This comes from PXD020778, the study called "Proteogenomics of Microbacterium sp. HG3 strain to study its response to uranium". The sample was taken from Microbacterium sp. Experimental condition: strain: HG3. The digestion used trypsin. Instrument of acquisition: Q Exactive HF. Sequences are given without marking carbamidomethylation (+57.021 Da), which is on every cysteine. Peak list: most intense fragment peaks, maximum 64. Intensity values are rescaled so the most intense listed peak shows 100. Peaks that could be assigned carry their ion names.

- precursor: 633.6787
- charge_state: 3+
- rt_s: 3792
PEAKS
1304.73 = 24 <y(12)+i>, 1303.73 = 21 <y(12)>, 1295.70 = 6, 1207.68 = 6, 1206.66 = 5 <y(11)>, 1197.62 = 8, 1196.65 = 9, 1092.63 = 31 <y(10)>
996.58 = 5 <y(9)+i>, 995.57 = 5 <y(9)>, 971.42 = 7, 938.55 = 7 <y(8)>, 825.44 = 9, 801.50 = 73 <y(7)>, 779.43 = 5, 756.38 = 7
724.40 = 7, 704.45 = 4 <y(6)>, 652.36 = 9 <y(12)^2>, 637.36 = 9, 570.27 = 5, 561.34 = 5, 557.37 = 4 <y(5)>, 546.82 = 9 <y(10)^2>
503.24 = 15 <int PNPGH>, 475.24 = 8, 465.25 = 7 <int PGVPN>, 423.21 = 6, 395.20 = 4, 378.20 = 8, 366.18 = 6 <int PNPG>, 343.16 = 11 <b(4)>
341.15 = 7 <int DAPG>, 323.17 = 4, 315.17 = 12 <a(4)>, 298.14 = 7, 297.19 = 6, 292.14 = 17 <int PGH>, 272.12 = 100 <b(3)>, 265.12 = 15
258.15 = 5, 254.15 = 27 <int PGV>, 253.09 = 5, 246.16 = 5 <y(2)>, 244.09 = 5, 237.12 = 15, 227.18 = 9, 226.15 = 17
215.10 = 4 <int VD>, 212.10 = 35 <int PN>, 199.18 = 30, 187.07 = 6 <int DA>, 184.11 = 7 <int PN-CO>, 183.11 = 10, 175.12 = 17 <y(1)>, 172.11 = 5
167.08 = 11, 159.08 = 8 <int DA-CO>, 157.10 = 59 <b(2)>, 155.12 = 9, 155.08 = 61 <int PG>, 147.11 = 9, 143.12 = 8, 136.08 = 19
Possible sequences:
1) GVDAPGVPNPGHPFVLVAR	99%
Mods: none
Cleavages seen: 13 of 18
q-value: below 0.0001